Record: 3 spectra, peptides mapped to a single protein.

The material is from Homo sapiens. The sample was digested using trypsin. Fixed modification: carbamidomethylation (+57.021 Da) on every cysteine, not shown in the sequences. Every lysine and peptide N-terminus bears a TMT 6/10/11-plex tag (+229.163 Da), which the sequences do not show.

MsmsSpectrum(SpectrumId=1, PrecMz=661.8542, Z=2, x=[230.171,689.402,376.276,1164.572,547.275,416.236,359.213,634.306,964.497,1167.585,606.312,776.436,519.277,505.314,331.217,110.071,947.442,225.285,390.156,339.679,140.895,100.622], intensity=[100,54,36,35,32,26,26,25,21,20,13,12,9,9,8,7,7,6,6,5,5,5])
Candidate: EGMSPSEK
Certainty: confident
Also possible: none found
Explained peaks:
* 376.276 = y1 +K
* 505.314 = y2 +E
* 689.402 = y4 +PS
* 776.436 = y5 +S
* 964.497 = y7 +GM
* 359.213 = b1 +E
* 416.236 = b2 +G
* 547.275 = b3 +M
* 634.306 = b4 +S
* 947.442 = b7 +PSE
* 331.217 = a1
* 519.277 = a3
* 606.312 = a4
* 230.171 = cleaved tag

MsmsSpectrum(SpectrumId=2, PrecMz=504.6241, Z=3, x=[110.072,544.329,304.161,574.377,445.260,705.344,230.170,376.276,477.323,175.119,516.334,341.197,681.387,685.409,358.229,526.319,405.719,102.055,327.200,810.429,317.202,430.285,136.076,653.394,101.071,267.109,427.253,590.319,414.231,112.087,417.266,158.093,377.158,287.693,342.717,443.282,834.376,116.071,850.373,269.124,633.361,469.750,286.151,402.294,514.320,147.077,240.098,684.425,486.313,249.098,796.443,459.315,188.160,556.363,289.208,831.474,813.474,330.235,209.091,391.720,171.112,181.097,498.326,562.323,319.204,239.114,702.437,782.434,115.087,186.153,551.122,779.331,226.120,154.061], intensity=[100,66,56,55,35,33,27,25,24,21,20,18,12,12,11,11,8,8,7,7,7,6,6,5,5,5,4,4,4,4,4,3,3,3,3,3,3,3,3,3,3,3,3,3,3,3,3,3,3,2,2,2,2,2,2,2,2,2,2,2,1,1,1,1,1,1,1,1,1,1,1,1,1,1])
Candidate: QSVHEQPTK
Certainty: confident
Also possible: none found
Explained peaks:
* 376.276 = y1 +K
* 477.323 = y2 +T
* 574.377 = y3 +P
* 287.693 = y3(2+)
* 702.437 = y4 +Q
* 831.474 = y5 +E
* 358.229 = b1 +Q
* 445.260 = b2 +S
* 544.329 = b3 +V
* 681.387 = b4 +H
* 341.197 = b4(2+)
* 810.429 = b5 +E
* 405.719 = b5(2+)
* 469.750 = b6(2+) +Q
* 459.315 = y2-H2O
* 556.363 = y3-H2O
* 684.425 = y4-H2O
* 685.409 = y4-NH3
* 342.717 = y4-H2O(2+)
* 427.253 = b2-H2O
* 526.319 = b3-H2O
* 330.235 = a1
* 417.266 = a2
* 516.334 = a3
* 653.394 = a4
* 782.434 = a5
* 226.120 = int(QP)
* 239.114 = int(HE-CO)
* 249.098 = int(HE-H2O)
* 267.109 = int(HE)
* 101.071 = imm Q
* 102.055 = imm E
* 110.072 = imm H
* 230.170 = cleaved tag

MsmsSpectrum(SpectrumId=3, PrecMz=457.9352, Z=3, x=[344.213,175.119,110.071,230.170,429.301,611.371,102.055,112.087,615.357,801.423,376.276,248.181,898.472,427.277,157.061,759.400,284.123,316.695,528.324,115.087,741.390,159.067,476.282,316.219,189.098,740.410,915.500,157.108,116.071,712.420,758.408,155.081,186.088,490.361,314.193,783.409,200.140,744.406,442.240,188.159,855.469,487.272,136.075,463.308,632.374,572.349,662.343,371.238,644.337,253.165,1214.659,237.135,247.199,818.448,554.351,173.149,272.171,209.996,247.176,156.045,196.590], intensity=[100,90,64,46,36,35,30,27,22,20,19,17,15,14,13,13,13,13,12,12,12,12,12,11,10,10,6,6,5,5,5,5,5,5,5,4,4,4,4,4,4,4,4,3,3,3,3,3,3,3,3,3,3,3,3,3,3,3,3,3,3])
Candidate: NLPGESTLRR
Certainty: confident
Also possible: none found
Explained peaks:
* 175.119 = y1 +R
* 316.695 = y5(2+)
* 818.448 = y7 +GE
* 915.500 = y8 +P
* 344.213 = b1 +N
* 554.351 = b3 +LP
* 611.371 = b4 +G
* 740.410 = b5 +E
* 157.108 = y1-H2O
* 314.193 = y2-NH3
* 427.277 = y3-NH3
* 528.324 = y4-NH3
* 615.357 = y5-NH3
* 744.406 = y6-NH3
* 801.423 = y7-NH3
* 898.472 = y8-NH3
* 316.219 = a1
* 429.301 = a2
* 712.420 = a5
* 155.081 = int(PG)
* 284.123 = int(PGE)
* 371.238 = int(TLR)
* 102.055 = imm E
* 112.087 = imm R-NH3
* 230.170 = cleaved tag

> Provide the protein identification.
TRAF2 and NCK-interacting protein kinase (TNIK, Q9UKE5).

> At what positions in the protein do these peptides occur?
NLPGESTLRR (343-352), EGMSPSEK (523-530), QSVHEQPTK (609-617).

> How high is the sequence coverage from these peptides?
27 of 1360 residues; coverage 2%.